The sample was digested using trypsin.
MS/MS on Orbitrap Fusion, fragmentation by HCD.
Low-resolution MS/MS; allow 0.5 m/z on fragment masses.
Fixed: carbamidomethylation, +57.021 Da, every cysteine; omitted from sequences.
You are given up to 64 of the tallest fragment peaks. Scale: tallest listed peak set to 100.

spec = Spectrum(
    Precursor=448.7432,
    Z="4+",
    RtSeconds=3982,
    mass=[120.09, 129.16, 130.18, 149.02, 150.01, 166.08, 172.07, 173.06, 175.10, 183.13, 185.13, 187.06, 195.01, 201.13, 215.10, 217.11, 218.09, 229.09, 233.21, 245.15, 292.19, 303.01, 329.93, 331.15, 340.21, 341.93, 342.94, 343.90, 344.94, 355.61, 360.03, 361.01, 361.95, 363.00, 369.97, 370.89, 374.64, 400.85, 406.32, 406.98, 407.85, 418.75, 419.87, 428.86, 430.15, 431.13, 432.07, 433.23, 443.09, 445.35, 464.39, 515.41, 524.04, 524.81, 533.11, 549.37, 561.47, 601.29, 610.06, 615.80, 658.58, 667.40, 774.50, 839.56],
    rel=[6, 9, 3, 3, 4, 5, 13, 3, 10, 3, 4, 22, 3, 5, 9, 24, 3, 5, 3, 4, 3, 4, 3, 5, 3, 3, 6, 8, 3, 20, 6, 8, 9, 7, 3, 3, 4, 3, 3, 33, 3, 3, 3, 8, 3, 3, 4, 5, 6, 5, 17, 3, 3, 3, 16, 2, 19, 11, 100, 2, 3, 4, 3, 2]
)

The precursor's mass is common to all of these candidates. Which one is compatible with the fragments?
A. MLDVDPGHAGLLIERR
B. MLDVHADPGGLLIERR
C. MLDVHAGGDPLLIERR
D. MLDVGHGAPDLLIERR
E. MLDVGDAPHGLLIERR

Choice A, MLDVDPGHAGLLIERR.

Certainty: 99%
Ions assigned:
- 610.06: y11++
- 406.98: y11+++
- 217.11: a2
- 355.61: y9+++
- 561.47: y10++
- 464.39: y8++
- 533.11: y9++
- 175.10: y1
- 360.03: b3
- 331.15: y2
- 245.15: b2
- 774.50: y14++